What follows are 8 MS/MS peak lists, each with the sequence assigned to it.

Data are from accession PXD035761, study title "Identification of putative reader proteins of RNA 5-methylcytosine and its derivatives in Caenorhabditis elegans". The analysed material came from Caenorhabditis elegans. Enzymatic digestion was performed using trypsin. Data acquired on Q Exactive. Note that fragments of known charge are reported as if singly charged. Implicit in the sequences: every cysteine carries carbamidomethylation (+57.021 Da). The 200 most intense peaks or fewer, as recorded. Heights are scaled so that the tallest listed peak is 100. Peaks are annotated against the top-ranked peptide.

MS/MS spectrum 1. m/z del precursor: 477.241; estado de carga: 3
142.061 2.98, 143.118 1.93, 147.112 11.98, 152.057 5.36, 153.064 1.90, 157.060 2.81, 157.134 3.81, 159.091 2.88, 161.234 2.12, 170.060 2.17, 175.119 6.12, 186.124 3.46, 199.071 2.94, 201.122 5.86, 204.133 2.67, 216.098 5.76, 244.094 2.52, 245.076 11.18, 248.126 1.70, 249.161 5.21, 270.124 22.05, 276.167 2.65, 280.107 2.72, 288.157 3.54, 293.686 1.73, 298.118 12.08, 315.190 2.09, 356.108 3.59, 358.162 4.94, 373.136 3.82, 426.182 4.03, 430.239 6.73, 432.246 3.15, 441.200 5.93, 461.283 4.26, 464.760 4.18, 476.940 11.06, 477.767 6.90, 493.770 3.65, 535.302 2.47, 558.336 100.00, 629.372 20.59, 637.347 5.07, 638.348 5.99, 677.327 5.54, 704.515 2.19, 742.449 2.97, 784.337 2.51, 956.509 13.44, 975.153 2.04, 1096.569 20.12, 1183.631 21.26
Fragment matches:
147.11 → y1
461.28 → y4
558.34 → y5
629.37 → y6
315.19 → y6^2
742.45 → y7
493.77 → y9^2
1096.57 → y10-H2O
298.12 → b2-H2O
426.18 → b3-H2O
216.10 → internal QD-CO
244.09 → internal QD
245.08 → internal DE
358.16 → internal DEL
373.14 → internal QDE
159.09 → imm W
Likeliest peptide: EWQDELAPTGRK 99%
Modifications: none; Intensity explained: 53%; Protein: 2O16 (2O16, G5EC67)

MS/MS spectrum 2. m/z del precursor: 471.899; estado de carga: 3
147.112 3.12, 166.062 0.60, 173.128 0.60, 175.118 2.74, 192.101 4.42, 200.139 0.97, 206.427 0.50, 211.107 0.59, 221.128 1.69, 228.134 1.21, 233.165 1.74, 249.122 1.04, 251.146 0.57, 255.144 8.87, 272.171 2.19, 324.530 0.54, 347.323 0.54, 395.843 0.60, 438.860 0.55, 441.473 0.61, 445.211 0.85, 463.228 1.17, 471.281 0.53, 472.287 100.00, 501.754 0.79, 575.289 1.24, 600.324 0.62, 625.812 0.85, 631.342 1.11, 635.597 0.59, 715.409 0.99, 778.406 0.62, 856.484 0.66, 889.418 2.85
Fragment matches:
147.11 → y1
889.42 → y7
445.21 → y7^2
501.75 → y8^2
575.29 → y9^2
625.81 → y10^2
Likeliest peptide: YTFIEECRAPK 99%
Modifications: only the fixed ones; Intensity explained: 7%; Protein: T-complex protein 1 subunit zeta (cct-6, P46550)

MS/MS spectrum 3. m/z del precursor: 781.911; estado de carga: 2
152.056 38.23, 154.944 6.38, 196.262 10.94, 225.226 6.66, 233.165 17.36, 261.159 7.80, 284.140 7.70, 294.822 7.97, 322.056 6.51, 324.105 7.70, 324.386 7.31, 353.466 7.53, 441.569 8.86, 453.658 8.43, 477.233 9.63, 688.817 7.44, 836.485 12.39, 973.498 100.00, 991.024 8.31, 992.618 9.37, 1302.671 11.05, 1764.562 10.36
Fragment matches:
973.50 → y8
1302.67 → y11
261.16 → b2
477.23 → b4
233.17 → a2
Likeliest peptide: LFTDLPVECIDLK 90%
Modifications: only the fixed ones; Intensity explained: 46%; Protein: CTCHY-type domain-containing protein (CELE_F33A8.4, O62214)

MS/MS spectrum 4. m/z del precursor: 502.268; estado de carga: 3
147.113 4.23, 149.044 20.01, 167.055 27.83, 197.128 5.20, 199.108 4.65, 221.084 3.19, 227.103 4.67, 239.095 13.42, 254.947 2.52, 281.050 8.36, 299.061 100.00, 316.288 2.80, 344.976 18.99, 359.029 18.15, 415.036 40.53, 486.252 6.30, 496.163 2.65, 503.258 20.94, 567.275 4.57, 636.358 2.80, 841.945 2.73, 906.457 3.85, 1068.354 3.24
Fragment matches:
147.11 → y1
567.28 → y5
906.46 → y8
486.25 → b4
Likeliest peptide: KEDLIPEIGDFTK 90%
Modifications: none; Intensity explained: 6%; Protein: U3 small nucleolar ribonucleoprotein protein MPP10 (CELE_Y75B8A.7, Q9XW58)

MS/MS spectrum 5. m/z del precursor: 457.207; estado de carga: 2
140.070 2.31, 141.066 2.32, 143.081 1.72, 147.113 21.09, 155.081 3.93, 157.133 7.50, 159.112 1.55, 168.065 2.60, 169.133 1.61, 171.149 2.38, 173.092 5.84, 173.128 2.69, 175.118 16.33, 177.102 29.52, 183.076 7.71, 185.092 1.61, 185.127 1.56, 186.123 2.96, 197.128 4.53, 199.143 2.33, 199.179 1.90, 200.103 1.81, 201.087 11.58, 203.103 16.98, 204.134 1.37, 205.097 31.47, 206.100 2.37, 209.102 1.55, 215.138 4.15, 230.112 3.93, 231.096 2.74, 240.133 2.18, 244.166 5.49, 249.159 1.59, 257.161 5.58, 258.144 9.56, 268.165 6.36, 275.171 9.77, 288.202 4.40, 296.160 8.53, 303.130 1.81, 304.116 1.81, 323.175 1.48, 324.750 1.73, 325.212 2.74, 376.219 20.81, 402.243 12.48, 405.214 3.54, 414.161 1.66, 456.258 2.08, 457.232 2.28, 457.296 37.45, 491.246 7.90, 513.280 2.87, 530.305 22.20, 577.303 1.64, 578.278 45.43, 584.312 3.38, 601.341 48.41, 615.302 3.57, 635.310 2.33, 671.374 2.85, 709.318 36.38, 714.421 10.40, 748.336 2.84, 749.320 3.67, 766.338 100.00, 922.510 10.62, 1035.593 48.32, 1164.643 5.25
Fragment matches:
147.11 → y1
275.17 → y2
376.22 → y3
491.25 → y4
578.28 → y5
709.32 → y6
766.34 → y7
205.10 → b2
257.16 → y2-H2O
258.14 → y2-NH3
748.34 → y7-H2O
749.32 → y7-NH3
177.10 → a2
230.11 → internal TQ
304.12 → internal SDT
206.10 → b2 iso1
Likeliest peptide: FGMSDTQK 99%
Modifications: none; Intensity explained: 47%; Protein: Pre-mRNA-splicing factor 8 homolog (prp-8, P34369)

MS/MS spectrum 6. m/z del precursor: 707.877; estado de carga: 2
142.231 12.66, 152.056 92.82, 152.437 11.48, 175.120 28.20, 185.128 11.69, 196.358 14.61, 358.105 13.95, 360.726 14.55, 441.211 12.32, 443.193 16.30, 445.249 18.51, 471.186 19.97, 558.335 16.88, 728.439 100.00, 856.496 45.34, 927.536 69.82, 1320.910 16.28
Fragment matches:
175.12 → y1
445.25 → y4
558.34 → y5
728.44 → y7
856.50 → y8
927.54 → y9
185.13 → internal IA
Likeliest peptide: CDVIAQGIIQAAR 99%
Modifications: only the fixed ones; Intensity explained: 56%; Protein: Succinate--CoA ligase [ADP-forming] subunit beta, mitochondrial (suca-1, P53588)

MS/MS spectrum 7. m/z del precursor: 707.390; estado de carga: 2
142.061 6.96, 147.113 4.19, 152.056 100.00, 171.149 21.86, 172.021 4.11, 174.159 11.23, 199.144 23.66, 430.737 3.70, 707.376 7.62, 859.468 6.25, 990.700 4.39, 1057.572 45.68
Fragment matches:
147.11 → y1
859.47 → y7
1057.57 → y9
199.14 → b2
171.15 → a2
Likeliest peptide: VVGTPTPSLTWQK 90%
Modifications: none; Intensity explained: 42%; Protein: Kettin homolog (ketn-1, V6CLP5)

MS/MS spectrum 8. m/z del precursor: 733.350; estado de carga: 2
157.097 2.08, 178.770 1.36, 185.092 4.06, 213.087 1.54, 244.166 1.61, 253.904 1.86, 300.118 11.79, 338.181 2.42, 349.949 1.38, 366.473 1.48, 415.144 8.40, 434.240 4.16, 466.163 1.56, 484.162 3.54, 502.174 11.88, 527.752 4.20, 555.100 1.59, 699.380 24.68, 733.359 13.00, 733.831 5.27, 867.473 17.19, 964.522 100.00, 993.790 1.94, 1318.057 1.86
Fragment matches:
699.38 → y6
867.47 → y8
434.24 → y8^2
964.52 → y9
185.09 → b2
300.12 → b3
502.17 → b5
484.16 → b5-H2O
157.10 → a2
213.09 → internal PD
415.14 → internal PDSD
Likeliest peptide: SPDSDPPAPPQTTR 90%
Modifications: none; Intensity explained: 83%; Protein: Mediator of RNA polymerase II transcription subunit 13 (let-19, Q93442)